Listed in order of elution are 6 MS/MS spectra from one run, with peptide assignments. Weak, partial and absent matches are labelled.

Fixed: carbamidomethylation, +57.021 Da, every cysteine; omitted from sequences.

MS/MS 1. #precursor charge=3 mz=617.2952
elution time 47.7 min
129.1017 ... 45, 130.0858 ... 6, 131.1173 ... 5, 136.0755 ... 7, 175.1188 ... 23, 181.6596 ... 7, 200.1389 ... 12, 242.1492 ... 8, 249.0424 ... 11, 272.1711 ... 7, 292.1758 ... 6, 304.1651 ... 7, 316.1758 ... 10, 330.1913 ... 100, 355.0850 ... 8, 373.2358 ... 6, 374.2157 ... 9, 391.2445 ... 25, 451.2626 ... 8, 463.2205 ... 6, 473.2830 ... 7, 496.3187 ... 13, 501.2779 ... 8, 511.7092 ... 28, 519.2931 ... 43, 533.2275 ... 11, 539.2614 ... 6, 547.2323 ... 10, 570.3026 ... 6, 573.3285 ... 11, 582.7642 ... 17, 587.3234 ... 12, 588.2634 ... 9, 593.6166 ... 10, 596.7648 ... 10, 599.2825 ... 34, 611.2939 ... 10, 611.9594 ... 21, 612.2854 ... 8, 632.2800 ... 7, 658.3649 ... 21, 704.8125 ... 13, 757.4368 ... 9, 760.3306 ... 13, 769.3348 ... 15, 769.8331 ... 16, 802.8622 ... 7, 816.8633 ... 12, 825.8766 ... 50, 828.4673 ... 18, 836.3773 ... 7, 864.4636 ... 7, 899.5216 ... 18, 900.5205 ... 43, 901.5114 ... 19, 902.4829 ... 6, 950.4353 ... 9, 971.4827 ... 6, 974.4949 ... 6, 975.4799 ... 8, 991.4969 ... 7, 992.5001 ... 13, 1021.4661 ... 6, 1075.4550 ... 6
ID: AKIESENPDAVANVQAR plus a calcium ion in place of two protons (+37.947 Da), site not determined - 90%
Peak identities:
129.1017 ... 45 [?], 130.0858 ... 6 [?], 131.1173 ... 5 [?], 136.0755 ... 7 [?], 175.1188 ... 23 [y(1)+], 181.6596 ... 7 [?], 200.1389 ... 12 [b(2)+], 242.1492 ... 8 [int AVA], 249.0424 ... 11 [?], 272.1711 ... 7 [?], 292.1758 ... 6 [?], 304.1651 ... 7 [?], 316.1758 ... 10 [?], 330.1913 ... 100 [?], 355.0850 ... 8 [?], 373.2358 ... 6 [?], 374.2157 ... 9 [y(3)+], 391.2445 ... 25 [?], 451.2626 ... 8 [?], 463.2205 ... 6 [?], 473.2830 ... 7 [y(4)+], 496.3187 ... 13 [?], 501.2779 ... 8 [?], 511.7092 ... 28 [b(9)++], 519.2931 ... 43 [?], 533.2275 ... 11 [?], 539.2614 ... 6 [?], 547.2323 ... 10 [b(10)++], 570.3026 ... 6 [y(5)-NH3+], 573.3285 ... 11 [?], 582.7642 ... 17 [?], 587.3234 ... 12 [y(5)+], 588.2634 ... 9 [y(11)-NH3++], 593.6166 ... 10 [y(16)+++], 596.7648 ... 10 [b(11)++], 599.2825 ... 34 [?], 611.2939 ... 10 [p-H2O+++], 611.9594 ... 21 [?], 612.2854 ... 8 [?], 632.2800 ... 7 [b(12)++], 658.3649 ... 21 [y(6)+], 704.8125 ... 13 [y(13)++], 757.4368 ... 9 [y(7)+], 760.3306 ... 13 [y(14)-H2O++], 769.3348 ... 15 [y(14)++], 769.8331 ... 16 [y(14)++ 13C], 802.8622 ... 7 [b(15)++], 816.8633 ... 12 [y(15)-H2O++], 825.8766 ... 50 [y(15)++], 828.4673 ... 18 [y(8)+], 836.3773 ... 7 [?], 864.4636 ... 7 [?], 899.5216 ... 18 [?], 900.5205 ... 43 [?], 901.5114 ... 19 [?], 902.4829 ... 6 [?], 950.4353 ... 9 [?], 971.4827 ... 6 [?], 974.4949 ... 6 [?], 975.4799 ... 8 [?], 991.4969 ... 7 [?], 992.5001 ... 13 [?], 1021.4661 ... 6 [?], 1075.4550 ... 6 [b(10)-H2O+]

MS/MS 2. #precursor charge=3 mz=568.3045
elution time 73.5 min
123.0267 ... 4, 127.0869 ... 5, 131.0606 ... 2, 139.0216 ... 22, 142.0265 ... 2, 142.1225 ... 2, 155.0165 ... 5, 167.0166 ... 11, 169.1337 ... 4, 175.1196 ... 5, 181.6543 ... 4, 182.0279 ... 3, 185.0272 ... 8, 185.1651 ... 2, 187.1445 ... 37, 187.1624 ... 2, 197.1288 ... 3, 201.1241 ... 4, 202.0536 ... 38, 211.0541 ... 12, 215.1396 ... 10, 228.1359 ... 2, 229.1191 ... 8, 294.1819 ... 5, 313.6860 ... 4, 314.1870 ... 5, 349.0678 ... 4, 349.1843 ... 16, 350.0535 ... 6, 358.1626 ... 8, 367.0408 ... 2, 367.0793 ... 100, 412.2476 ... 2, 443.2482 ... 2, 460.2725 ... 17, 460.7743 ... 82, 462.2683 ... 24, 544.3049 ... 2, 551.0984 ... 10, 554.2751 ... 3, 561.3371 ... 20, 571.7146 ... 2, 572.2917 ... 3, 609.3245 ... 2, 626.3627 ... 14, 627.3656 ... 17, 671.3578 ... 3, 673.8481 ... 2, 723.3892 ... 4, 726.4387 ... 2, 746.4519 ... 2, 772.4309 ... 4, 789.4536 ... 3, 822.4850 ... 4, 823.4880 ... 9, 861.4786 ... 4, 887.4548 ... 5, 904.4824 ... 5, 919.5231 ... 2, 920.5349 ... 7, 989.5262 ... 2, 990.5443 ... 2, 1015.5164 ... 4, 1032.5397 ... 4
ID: TIVEEVQDGK(+43.01)VISSR - 90%
Peak identities:
123.0267 ... 4 [?], 127.0869 ... 5 [?], 131.0606 ... 2 [?], 139.0216 ... 22 [?], 142.0265 ... 2 [?], 142.1225 ... 2 [?], 155.0165 ... 5 [?], 167.0166 ... 11 [?], 169.1337 ... 4 [?], 175.1196 ... 5 [y(1)+], 181.6543 ... 4 [?], 182.0279 ... 3 [?], 185.0272 ... 8 [?], 185.1651 ... 2 [?], 187.1445 ... 37 [a(2)+], 187.1624 ... 2 [?], 197.1288 ... 3 [b(2)-H2O+], 201.1241 ... 4 [?], 202.0536 ... 38 [?], 211.0541 ... 12 [?], 215.1396 ... 10 [b(2)+], 228.1359 ... 2 [?], 229.1191 ... 8 [?], 294.1819 ... 5 [?], 313.6860 ... 4 [?], 314.1870 ... 5 [?], 349.0678 ... 4 [?], 349.1843 ... 16 [y(3)+], 350.0535 ... 6 [?], 358.1626 ... 8 [int VEE], 367.0408 ... 2 [?], 367.0793 ... 100 [?], 412.2476 ... 2 [?], 443.2482 ... 2 [b(4)+], 460.2725 ... 17 [?], 460.7743 ... 82 [?], 462.2683 ... 24 [y(4)+], 544.3049 ... 2 [y(5)-NH3+], 551.0984 ... 10 [?], 554.2751 ... 3 [b(5)-H2O+], 561.3371 ... 20 [y(5)+], 571.7146 ... 2 [?], 572.2917 ... 3 [b(5)+], 609.3245 ... 2 [?], 626.3627 ... 14 [?], 627.3656 ... 17 [?], 671.3578 ... 3 [b(6)+], 673.8481 ... 2 [?], 723.3892 ... 4 [?], 726.4387 ... 2 [?], 746.4519 ... 2 [?], 772.4309 ... 4 [y(7)-NH3+], 789.4536 ... 3 [y(7)+], 822.4850 ... 4 [?], 823.4880 ... 9 [?], 861.4786 ... 4 [?], 887.4548 ... 5 [y(8)-NH3+], 904.4824 ... 5 [y(8)+], 919.5231 ... 2 [?], 920.5349 ... 7 [?], 989.5262 ... 2 [?], 990.5443 ... 2 [?], 1015.5164 ... 4 [y(9)-NH3+], 1032.5397 ... 4 [y(9)+]

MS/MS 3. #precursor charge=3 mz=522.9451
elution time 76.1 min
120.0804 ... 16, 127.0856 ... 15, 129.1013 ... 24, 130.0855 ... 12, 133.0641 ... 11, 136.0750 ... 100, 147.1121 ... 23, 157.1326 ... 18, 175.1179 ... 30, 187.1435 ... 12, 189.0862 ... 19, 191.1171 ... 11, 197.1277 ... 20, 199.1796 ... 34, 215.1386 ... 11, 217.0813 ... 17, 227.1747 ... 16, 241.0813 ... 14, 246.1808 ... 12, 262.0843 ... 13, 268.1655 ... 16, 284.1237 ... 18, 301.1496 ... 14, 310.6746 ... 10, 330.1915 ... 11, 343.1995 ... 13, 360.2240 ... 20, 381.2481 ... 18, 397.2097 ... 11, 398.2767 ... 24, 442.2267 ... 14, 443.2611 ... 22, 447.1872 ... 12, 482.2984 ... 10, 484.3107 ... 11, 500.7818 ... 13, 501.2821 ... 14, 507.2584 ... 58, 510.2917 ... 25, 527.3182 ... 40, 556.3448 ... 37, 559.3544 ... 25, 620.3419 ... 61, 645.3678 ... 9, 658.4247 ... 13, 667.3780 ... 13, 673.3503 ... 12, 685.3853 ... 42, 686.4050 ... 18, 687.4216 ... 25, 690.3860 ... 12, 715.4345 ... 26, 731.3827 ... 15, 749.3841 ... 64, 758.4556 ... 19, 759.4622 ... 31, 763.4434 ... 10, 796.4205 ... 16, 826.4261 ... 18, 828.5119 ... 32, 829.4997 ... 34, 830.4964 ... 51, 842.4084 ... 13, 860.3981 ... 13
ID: LLK(+43.01)EYQELM(+15.99)NVK - 85%
Peak identities:
120.0804 ... 16 [?], 127.0856 ... 15 [?], 129.1013 ... 24 [y(1)-H2O+], 130.0855 ... 12 [y(1)-NH3+], 133.0641 ... 11 [?], 136.0750 ... 100 [imm. Y], 147.1121 ... 23 [y(1)+], 157.1326 ... 18 [?], 175.1179 ... 30 [?], 187.1435 ... 12 [?], 189.0862 ... 19 [?], 191.1171 ... 11 [?], 197.1277 ... 20 [?], 199.1796 ... 34 [a(2)+], 215.1386 ... 11 [?], 217.0813 ... 17 [?], 227.1747 ... 16 [b(2)+], 241.0813 ... 14 [?], 246.1808 ... 12 [y(2)+], 262.0843 ... 13 [int M(+15.99)N], 268.1655 ... 16 [?], 284.1237 ... 18 [?], 301.1496 ... 14 [int K(+43.01)E], 310.6746 ... 10 [y(5)++], 330.1915 ... 11 [?], 343.1995 ... 13 [y(3)-NH3+], 360.2240 ... 20 [y(3)+], 381.2481 ... 18 [b(3)-NH3+], 397.2097 ... 11 [?], 398.2767 ... 24 [b(3)+], 442.2267 ... 14 [?], 443.2611 ... 22 [y(4)-CH4SO+], 447.1872 ... 12 [?], 482.2984 ... 10 [?], 484.3107 ... 11 [?], 500.7818 ... 13 [?], 501.2821 ... 14 [?], 507.2584 ... 58 [y(4)+], 510.2917 ... 25 [b(4)-NH3+], 527.3182 ... 40 [b(4)+], 556.3448 ... 37 [y(5)-CH4SO+], 559.3544 ... 25 [?], 620.3419 ... 61 [y(5)+], 645.3678 ... 9 [?], 658.4247 ... 13 [?], 667.3780 ... 13 [?], 673.3503 ... 12 [b(5)-NH3+], 685.3853 ... 42 [y(6)-CH4SO+], 686.4050 ... 18 [?], 687.4216 ... 25 [?], 690.3860 ... 12 [b(5)+], 715.4345 ... 26 [?], 731.3827 ... 15 [?], 749.3841 ... 64 [y(6)+], 758.4556 ... 19 [?], 759.4622 ... 31 [?], 763.4434 ... 10 [?], 796.4205 ... 16 [?], 826.4261 ... 18 [?], 828.5119 ... 32 [?], 829.4997 ... 34 [?], 830.4964 ... 51 [?], 842.4084 ... 13 [?], 860.3981 ... 13 [?]

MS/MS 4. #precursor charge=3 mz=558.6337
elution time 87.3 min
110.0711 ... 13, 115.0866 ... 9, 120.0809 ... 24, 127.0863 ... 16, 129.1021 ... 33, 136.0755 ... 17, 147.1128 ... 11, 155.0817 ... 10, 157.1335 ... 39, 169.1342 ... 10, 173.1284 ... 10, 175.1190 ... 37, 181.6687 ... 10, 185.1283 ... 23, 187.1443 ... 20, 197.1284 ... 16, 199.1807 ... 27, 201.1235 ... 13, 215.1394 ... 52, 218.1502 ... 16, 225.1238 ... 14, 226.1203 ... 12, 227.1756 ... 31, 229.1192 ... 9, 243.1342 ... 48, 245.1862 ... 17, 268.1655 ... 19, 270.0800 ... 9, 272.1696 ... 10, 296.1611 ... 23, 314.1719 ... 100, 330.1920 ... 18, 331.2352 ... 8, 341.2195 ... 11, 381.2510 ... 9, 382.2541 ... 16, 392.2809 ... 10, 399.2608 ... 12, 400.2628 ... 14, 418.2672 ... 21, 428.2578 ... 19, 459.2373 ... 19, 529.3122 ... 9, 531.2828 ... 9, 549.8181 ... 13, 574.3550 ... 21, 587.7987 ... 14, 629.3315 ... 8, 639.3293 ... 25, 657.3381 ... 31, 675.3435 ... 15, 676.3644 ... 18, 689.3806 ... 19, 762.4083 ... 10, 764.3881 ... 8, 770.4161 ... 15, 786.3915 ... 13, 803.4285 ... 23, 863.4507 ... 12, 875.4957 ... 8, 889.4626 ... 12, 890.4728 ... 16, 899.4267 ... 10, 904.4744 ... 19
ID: KW(+15.99)GAPTITNDGVSIAK - 70%
Peak identities:
110.0711 ... 13 [?], 115.0866 ... 9 [?], 120.0809 ... 24 [?], 127.0863 ... 16 [?], 129.1021 ... 33 [y(1)-H2O+], 136.0755 ... 17 [?], 147.1128 ... 11 [y(1)+], 155.0817 ... 10 [?], 157.1335 ... 39 [?], 169.1342 ... 10 [?], 173.1284 ... 10 [?], 175.1190 ... 37 [?], 181.6687 ... 10 [?], 185.1283 ... 23 [?], 187.1443 ... 20 [?], 197.1284 ... 16 [?], 199.1807 ... 27 [?], 201.1235 ... 13 [y(2)-NH3+], 215.1394 ... 52 [?], 218.1502 ... 16 [y(2)+], 225.1238 ... 14 [?], 226.1203 ... 12 [int GAP], 227.1756 ... 31 [?], 229.1192 ... 9 [?], 243.1342 ... 48 [?], 245.1862 ... 17 [?], 268.1655 ... 19 [?], 270.0800 ... 9 [?], 272.1696 ... 10 [?], 296.1611 ... 23 [?], 314.1719 ... 100 [?], 330.1920 ... 18 [?], 331.2352 ... 8 [y(3)+], 341.2195 ... 11 [?], 381.2510 ... 9 [?], 382.2541 ... 16 [?], 392.2809 ... 10 [?], 399.2608 ... 12 [?], 400.2628 ... 14 [y(4)-H2O+], 418.2672 ... 21 [y(4)+], 428.2578 ... 19 [?], 459.2373 ... 19 [b(4)+], 529.3122 ... 9 [?], 531.2828 ... 9 [?], 549.8181 ... 13 [?], 574.3550 ... 21 [y(6)+], 587.7987 ... 14 [?], 629.3315 ... 8 [?], 639.3293 ... 25 [b(6)-H2O+], 657.3381 ... 31 [b(6)+], 675.3435 ... 15 [?], 676.3644 ... 18 [?], 689.3806 ... 19 [y(7)+], 762.4083 ... 10 [?], 764.3881 ... 8 [b(15)++], 770.4161 ... 15 [b(7)+], 786.3915 ... 13 [y(8)-NH3+], 803.4285 ... 23 [y(8)+], 863.4507 ... 12 [?], 875.4957 ... 8 [?], 889.4626 ... 12 [?], 890.4728 ... 16 [?], 899.4267 ... 10 [?], 904.4744 ... 19 [y(9)+]

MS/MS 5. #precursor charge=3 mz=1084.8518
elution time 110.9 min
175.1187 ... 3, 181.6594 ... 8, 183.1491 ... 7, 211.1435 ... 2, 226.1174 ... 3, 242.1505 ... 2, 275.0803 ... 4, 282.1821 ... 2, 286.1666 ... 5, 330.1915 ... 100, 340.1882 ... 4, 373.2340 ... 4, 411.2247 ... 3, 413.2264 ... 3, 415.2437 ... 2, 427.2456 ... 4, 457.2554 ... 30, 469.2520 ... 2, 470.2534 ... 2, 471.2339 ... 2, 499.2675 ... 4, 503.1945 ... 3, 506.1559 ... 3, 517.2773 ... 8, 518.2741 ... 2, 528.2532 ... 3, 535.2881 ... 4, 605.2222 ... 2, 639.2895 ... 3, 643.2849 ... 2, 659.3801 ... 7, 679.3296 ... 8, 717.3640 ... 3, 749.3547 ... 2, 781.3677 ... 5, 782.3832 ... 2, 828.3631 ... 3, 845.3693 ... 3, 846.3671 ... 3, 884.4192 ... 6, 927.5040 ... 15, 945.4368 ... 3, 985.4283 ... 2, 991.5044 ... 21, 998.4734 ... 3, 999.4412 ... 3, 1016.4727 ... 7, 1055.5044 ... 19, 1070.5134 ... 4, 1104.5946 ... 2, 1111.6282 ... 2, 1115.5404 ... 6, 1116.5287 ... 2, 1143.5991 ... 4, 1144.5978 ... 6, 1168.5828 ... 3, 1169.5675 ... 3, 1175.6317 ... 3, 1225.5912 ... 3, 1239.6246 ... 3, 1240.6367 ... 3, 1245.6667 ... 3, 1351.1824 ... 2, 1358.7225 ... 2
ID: QIVM(+15.99)GDADVAVCGGVEGPIEALPIAAFSM(+31.99)MR - 20% / QIVM(+15.99)GDADVAVCGGVEGPIEALPIAAFSMM(+31.99)R - 20%
Peak identities, taking the likeliest candidate:
175.1187 ... 3 [y(1)+], 181.6594 ... 8 [?], 183.1491 ... 7 [?], 211.1435 ... 2 [?], 226.1174 ... 3 [?], 242.1505 ... 2 [b(2)+], 275.0803 ... 4 [?], 282.1821 ... 2 [?], 286.1666 ... 5 [?], 330.1915 ... 100 [?], 340.1882 ... 4 [?], 373.2340 ... 4 [?], 411.2247 ... 3 [?], 413.2264 ... 3 [?], 415.2437 ... 2 [?], 427.2456 ... 4 [?], 457.2554 ... 30 [?], 469.2520 ... 2 [?], 470.2534 ... 2 [?], 471.2339 ... 2 [?], 499.2675 ... 4 [?], 503.1945 ... 3 [?], 506.1559 ... 3 [?], 517.2773 ... 8 [?], 518.2741 ... 2 [?], 528.2532 ... 3 [y(9)++], 535.2881 ... 4 [?], 605.2222 ... 2 [?], 639.2895 ... 3 [?], 643.2849 ... 2 [?], 659.3801 ... 7 [?], 679.3296 ... 8 [?], 717.3640 ... 3 [?], 749.3547 ... 2 [?], 781.3677 ... 5 [?], 782.3832 ... 2 [?], 828.3631 ... 3 [b(8)-H2O+], 845.3693 ... 3 [y(7)+], 846.3671 ... 3 [b(8)+], 884.4192 ... 6 [?], 927.5040 ... 15 [?], 945.4368 ... 3 [b(9)+], 985.4283 ... 2 [?], 991.5044 ... 21 [?], 998.4734 ... 3 [?], 999.4412 ... 3 [b(10)-NH3+], 1016.4727 ... 7 [b(10)+], 1055.5044 ... 19 [y(9)+], 1070.5134 ... 4 [?], 1104.5946 ... 2 [?], 1111.6282 ... 2 [?], 1115.5404 ... 6 [b(11)+], 1116.5287 ... 2 [?], 1143.5991 ... 4 [?], 1144.5978 ... 6 [?], 1168.5828 ... 3 [y(10)+], 1169.5675 ... 3 [?], 1175.6317 ... 3 [?], 1225.5912 ... 3 [?], 1239.6246 ... 3 [y(11)+], 1240.6367 ... 3 [y(11)+ 13C], 1245.6667 ... 3 [?], 1351.1824 ... 2 [?], 1358.7225 ... 2 [?]

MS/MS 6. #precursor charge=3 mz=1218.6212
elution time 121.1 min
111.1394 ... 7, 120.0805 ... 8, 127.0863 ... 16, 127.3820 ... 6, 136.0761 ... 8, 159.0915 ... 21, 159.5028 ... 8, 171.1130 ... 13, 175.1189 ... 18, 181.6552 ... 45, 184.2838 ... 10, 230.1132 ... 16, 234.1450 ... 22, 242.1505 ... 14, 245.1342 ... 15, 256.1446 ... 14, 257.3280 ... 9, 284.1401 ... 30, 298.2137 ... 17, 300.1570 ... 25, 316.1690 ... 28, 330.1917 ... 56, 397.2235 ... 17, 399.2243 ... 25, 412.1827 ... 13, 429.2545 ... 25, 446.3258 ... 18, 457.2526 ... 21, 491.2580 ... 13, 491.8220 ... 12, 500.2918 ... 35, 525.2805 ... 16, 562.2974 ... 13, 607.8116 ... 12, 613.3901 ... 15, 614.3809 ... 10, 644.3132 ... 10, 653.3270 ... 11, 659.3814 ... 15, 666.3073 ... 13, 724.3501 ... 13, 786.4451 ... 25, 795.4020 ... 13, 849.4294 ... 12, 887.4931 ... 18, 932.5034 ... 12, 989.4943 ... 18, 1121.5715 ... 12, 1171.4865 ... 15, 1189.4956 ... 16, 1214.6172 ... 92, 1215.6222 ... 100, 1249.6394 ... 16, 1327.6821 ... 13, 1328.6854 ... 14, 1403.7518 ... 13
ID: MIALLAPGQGSQTEGM(+15.99)LSPWLQLPGAADQIAAWSK selected as M+1 - 70% / MIALLAPGQGSQTEGMLSPW(+15.99)LQLPGAADQIAAWSK selected as M+1 - 10%
Peak identities, taking the likeliest candidate:
111.1394 ... 7 [?], 120.0805 ... 8 [?], 127.0863 ... 16 [?], 127.3820 ... 6 [?], 136.0761 ... 8 [?], 159.0915 ... 21 [imm. W], 159.5028 ... 8 [?], 171.1130 ... 13 [?], 175.1189 ... 18 [?], 181.6552 ... 45 [?], 184.2838 ... 10 [?], 230.1132 ... 16 [?], 234.1450 ... 22 [y(2)+], 242.1505 ... 14 [?], 245.1342 ... 15 [b(2)+], 256.1446 ... 14 [?], 257.3280 ... 9 [?], 284.1401 ... 30 [?], 298.2137 ... 17 [int IAL], 300.1570 ... 25 [?], 316.1690 ... 28 [b(3)+], 330.1917 ... 56 [?], 397.2235 ... 17 [int PWL], 399.2243 ... 25 [?], 412.1827 ... 13 [int PGAAD], 429.2545 ... 25 [b(4)+], 446.3258 ... 18 [?], 457.2526 ... 21 [?], 491.2580 ... 13 [y(4)+], 491.8220 ... 12 [?], 500.2918 ... 35 [?], 525.2805 ... 16 [int PWLQ], 562.2974 ... 13 [y(5)+], 607.8116 ... 12 [y(12)++], 613.3901 ... 15 [?], 614.3809 ... 10 [?], 644.3132 ... 10 [?], 653.3270 ... 11 [?], 659.3814 ... 15 [?], 666.3073 ... 13 [?], 724.3501 ... 13 [?], 786.4451 ... 25 [?], 795.4020 ... 13 [?], 849.4294 ... 12 [?], 887.4931 ... 18 [?], 932.5034 ... 12 [?], 989.4943 ... 18 [y(9)+], 1121.5715 ... 12 [?], 1171.4865 ... 15 [?], 1189.4956 ... 16 [?], 1214.6172 ... 92 [y(12)+], 1215.6222 ... 100 [y(12)+ 13C], 1249.6394 ... 16 [?], 1327.6821 ... 13 [y(13)+], 1328.6854 ... 14 [y(13)+ 13C], 1403.7518 ... 13 [?]

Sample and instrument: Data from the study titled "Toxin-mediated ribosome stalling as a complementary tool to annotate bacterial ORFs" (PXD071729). The analysed material came from Mycobacterium tuberculosis H37Rv. Digestion was done with trypsin. Instrument for these spectra: Orbitrap Eclipse.